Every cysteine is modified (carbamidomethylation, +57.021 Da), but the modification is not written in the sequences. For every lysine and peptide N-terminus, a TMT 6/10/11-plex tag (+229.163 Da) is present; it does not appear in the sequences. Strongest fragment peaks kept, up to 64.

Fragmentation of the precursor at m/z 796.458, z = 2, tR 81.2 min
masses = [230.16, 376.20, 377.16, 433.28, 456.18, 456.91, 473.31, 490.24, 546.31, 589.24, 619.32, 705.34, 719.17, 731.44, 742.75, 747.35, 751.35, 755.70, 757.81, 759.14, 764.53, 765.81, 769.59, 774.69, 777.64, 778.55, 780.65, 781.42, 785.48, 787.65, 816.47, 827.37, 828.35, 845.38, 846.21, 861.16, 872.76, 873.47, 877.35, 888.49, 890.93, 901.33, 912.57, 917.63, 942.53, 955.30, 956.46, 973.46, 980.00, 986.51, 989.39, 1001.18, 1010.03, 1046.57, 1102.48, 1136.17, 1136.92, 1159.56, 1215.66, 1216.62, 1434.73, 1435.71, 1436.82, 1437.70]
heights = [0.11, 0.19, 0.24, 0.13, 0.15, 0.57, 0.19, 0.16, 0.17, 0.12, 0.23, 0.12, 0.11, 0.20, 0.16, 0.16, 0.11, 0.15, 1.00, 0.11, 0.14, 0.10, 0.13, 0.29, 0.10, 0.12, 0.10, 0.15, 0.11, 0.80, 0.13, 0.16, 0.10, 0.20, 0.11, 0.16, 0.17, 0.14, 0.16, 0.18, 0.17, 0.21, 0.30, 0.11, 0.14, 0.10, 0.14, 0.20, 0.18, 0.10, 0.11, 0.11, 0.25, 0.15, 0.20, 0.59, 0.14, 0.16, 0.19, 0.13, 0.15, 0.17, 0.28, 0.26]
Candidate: FLEQNGQLGK
Est. probability: 90%
Other possibilities: none found
Modifications: only the fixed ones
Monoisotopic mass: 1590.9135 Da
Explained intensity: 31%
Bond coverage: 8 of 9
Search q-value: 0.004
Protein match: Nesprin-1 (SYNE1, Q8NF91)
Taxon: Homo sapiens
Observed mass: 1590.901 Da
Order not shown by the fragments: G6-Q7
Peak assignments: 787.65 -> prec-18^2 | 377.16 -> b1 | 619.32 -> b3 | 901.33 -> b6-17 | 973.46 -> y7 | 1102.48 -> y8 | 845.38 -> y6 | 731.44 -> y5 | 1215.66 -> y9 | 376.20 -> y1 | 546.31 -> y3 | 490.24 -> b2 | 1159.56 -> b8 | 747.35 -> b4 | 1046.57 -> b7 | 956.46 -> y7-17 | 433.28 -> y2 | 846.21 -> y6 13C

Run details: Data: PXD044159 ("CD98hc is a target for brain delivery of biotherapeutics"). Sample from Homo sapiens. Proteins were digested with trypsin. MS/MS on Orbitrap Fusion, fragmentation by CID. Low-resolution MS/MS; allow 0.5 m/z on fragment masses.